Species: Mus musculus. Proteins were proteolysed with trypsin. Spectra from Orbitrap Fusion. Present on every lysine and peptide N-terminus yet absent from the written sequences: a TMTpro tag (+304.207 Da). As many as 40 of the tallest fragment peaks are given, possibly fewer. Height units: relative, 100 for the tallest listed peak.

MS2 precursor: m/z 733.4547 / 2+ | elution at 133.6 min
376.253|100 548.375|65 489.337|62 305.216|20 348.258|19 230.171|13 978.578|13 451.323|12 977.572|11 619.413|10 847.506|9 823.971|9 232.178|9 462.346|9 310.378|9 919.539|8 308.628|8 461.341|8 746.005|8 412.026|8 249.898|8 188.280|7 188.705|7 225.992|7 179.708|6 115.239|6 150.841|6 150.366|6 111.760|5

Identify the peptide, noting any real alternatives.
ALPFNAPK 0.99

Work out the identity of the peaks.
376.253 is b1; 548.375 is y2; 489.337 is b2; 305.216 is intact tag; 348.258 is a1; 978.578 is y6 13C; 451.323 is y1; 977.572 is y6; 619.413 is y3; 847.506 is b5; 461.341 is a2

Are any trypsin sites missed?
Missed cleavages: none.

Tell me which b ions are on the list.
b1, b2 and b5.